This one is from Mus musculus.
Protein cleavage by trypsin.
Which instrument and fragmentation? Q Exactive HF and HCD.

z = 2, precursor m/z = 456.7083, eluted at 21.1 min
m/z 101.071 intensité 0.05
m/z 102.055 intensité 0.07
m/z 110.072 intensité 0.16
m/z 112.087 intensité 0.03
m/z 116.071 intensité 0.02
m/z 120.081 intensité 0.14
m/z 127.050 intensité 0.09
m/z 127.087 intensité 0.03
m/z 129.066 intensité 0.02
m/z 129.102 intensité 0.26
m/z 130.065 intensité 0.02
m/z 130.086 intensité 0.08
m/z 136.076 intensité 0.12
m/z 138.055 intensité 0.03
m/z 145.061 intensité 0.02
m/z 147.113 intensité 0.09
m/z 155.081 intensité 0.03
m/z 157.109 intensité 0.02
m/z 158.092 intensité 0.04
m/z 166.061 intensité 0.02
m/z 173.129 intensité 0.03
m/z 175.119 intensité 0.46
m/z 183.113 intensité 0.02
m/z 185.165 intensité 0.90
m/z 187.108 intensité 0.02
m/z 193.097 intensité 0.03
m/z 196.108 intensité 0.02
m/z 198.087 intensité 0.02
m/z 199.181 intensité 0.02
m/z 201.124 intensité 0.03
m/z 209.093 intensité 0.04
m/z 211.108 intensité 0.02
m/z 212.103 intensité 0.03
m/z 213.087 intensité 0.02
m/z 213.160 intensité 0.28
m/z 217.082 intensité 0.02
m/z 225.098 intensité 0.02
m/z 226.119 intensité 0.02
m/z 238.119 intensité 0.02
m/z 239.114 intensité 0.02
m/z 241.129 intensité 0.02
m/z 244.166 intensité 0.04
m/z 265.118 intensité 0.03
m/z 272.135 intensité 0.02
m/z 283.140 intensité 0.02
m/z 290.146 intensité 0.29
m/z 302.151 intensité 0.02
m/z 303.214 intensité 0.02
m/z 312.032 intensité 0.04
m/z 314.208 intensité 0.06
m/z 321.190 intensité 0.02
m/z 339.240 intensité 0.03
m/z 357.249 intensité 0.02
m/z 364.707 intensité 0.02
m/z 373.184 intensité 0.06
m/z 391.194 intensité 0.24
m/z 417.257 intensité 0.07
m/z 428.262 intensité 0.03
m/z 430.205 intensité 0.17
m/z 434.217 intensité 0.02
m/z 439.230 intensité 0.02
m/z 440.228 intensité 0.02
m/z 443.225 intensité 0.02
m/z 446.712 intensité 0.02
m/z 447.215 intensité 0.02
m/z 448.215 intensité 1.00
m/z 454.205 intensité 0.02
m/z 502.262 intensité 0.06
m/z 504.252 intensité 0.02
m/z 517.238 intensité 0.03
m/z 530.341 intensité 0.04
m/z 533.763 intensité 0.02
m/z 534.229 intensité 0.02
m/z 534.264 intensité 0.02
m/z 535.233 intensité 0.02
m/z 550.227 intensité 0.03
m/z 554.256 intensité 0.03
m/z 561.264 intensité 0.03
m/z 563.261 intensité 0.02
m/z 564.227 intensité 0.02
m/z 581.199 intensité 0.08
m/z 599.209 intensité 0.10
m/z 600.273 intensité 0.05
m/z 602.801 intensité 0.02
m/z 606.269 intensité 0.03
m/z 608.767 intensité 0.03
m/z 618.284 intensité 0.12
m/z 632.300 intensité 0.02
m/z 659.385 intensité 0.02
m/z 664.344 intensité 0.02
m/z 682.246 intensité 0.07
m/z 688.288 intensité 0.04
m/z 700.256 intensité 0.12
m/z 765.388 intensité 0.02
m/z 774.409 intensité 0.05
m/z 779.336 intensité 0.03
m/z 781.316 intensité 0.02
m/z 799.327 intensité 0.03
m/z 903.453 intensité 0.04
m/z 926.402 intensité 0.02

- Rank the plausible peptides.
  IVTC[Trioxidation]GTDR
Certainty: high
Alternative assignments: none in contention

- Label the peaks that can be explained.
  imm R-NH3 112.087
y1-H2O 157.109
y1-NH3 158.092
internal VT-CO 173.129
y1 175.119
internal VT-H2O 183.113
a2 185.165
internal VT 201.124
b2 213.160
internal TD 217.082
y2-H2O 272.135
y2 290.146
b3 314.208
y3-H2O 373.184
y3 391.194
y4-H2O 430.205
y4 448.215
y5-H2O 581.199
y5 599.209
y6-H2O 682.246
y6 700.256
y7-H2O 781.316
y7 799.327

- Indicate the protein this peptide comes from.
  Actin-related protein 2/3 complex subunit 1B (Arpc1b, Q9WV32), residues 67 to 74.

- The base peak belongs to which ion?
  The signal at m/z 448.215 corresponds to y4, namely the last 4 residues (GTDR), charge 1+.

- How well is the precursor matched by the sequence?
  m/z (calc) = 456.7082; error = +0.2 ppm.